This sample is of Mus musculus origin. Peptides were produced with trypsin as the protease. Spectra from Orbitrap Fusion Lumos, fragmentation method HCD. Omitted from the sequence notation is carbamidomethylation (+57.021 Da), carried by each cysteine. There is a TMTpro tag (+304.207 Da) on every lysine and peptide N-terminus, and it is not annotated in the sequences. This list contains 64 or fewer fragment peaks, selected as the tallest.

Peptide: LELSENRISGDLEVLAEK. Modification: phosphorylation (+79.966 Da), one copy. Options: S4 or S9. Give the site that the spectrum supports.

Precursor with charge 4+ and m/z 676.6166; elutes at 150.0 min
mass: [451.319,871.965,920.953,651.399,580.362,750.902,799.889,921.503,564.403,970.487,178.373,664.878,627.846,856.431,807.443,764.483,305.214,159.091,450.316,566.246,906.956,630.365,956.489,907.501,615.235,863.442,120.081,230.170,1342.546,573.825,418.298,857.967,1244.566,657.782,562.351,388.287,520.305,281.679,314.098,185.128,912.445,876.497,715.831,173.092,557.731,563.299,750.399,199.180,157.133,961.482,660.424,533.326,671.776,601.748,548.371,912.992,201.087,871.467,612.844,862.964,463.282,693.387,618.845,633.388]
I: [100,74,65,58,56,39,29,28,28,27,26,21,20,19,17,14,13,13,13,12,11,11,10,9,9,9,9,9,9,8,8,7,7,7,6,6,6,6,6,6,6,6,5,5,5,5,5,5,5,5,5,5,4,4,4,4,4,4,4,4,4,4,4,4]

The signal assigned to b7 2+ at 573.825 and b5 at 876.497 is compatible with S9 and not with S4. S9 is the modified position, so the peptide reads LELSENRIS(+79.97)GDLEVLAEK.

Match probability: 99%
Peak assignments: {"157.133": "internal LA-CO", "173.092": "internal AE-CO", "185.128": "internal LA", "201.087": "internal AE", "281.679": "y2-H2O 2+", "305.214": "whole tag", "418.298": "b1", "451.319": "y1", "562.351": "y2-H2O", "573.825": "b7 2+", "580.362": "y2", "630.365": "b8 2+", "633.388": "y3-H2O", "651.399": "y3", "660.424": "b3", "664.878": "b9-H3PO4 2+", "693.387": "b10-H3PO4 2+", "750.902": "b11-H3PO4 2+", "764.483": "y4", "799.889": "b11 2+", "807.443": "b12-H3PO4 2+", "856.431": "b12 2+", "871.965": "b13-H3PO4 2+", "876.497": "b5", "912.445": "b13-NH3 2+", "920.953": "b13 2+", "921.503": "b14-H3PO4 2+", "961.482": "b14-H2O 2+", "970.487": "b14 2+"}